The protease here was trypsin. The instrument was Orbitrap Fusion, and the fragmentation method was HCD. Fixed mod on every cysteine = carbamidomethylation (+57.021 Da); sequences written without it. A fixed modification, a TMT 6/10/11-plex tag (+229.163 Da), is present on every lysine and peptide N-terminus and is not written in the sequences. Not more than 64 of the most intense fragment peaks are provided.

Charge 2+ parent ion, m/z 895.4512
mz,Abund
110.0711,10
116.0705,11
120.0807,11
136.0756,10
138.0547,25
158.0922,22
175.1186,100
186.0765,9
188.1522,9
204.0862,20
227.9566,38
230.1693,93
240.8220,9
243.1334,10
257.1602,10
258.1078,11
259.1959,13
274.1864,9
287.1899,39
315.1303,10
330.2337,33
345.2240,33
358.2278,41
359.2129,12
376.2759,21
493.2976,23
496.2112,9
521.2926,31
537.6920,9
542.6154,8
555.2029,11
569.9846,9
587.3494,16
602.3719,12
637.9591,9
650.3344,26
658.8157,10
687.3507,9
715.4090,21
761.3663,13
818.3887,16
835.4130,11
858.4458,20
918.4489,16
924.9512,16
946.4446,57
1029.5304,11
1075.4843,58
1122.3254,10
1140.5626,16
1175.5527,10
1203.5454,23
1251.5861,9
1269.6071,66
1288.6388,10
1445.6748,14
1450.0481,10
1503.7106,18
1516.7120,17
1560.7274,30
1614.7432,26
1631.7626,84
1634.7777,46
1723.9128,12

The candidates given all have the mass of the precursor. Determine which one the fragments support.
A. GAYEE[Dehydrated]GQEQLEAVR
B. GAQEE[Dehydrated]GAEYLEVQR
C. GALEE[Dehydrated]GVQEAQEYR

Answer A: GAYEE[Dehydrated]GQEQLEAVR.

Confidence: fairly confident, 90%
Fragment matches: 175.1186: y(1), 230.1693: whole tag, 1269.6071: y(11), 1075.4843: b(8), 946.4446: b(7), 358.2278: b(2), 287.1899: b(1), 330.2337: a(2), 345.2240: y(3), 521.2926: b(3), 650.3344: b(4), 1203.5454: b(9), 493.2976: a(3), 158.0922: y(1)-17, 715.4090: y(6), 1503.7106: y(13), 1516.7120: b(12), 818.3887: b(6), 918.4489: a(7), 1140.5626: y(10), 587.3494: y(5), 1445.6748: b(11), 761.3663: b(5), 259.1959: a(1), 1029.5304: y(9), 258.1078: internal QE, 315.1303: internal GQE, 1175.5527: a(9), 136.0756: imm(Y), 243.1334: internal LE, 257.1602: y(2)-17, 274.1864: y(2), 1251.5861: y(11)-18